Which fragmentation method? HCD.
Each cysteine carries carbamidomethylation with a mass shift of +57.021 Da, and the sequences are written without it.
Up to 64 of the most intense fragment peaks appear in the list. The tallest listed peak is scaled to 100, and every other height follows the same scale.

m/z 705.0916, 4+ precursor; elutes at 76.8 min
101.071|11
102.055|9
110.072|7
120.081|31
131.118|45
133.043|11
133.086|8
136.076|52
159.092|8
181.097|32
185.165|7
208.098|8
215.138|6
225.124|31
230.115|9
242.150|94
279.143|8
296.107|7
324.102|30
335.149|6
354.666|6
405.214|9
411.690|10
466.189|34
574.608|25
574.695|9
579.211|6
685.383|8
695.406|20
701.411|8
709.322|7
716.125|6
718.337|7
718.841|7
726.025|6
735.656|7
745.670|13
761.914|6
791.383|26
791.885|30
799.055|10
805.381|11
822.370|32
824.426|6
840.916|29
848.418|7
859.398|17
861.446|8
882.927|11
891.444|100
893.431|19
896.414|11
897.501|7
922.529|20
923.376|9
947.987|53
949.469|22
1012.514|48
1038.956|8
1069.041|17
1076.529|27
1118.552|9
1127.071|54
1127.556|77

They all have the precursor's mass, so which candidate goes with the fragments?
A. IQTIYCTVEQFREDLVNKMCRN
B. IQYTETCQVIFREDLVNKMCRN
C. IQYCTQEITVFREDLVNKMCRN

The answer is C. The b and y ions that match come to 6 for A, 7 for B and 14 for C.

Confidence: 99%
Ions assigned: 354.67 y5(2+), 822.37 y6, 411.69 y6(2+), 791.38 y12(2+), 840.92 y13(2+), 891.44 y14(2+), 947.99 y15(2+), 1012.51 y16(2+), 1076.53 y17(2+), 1127.07 y18(2+), 859.40 y20(3+), 242.15 b2, 405.21 b3, 923.38 b7, 882.93 y14-NH3(2+), 1118.55 y18-NH3(2+), 225.12 b2-NH3, 215.14 internal IT, 230.12 internal TQ, 296.11 internal YC-CO, 324.10 internal YC, 101.07 imm. Q, 102.06 imm. E, 120.08 imm. F, 133.04 imm. C(cam), 136.08 imm. Y, 791.89 y12(2+) 13C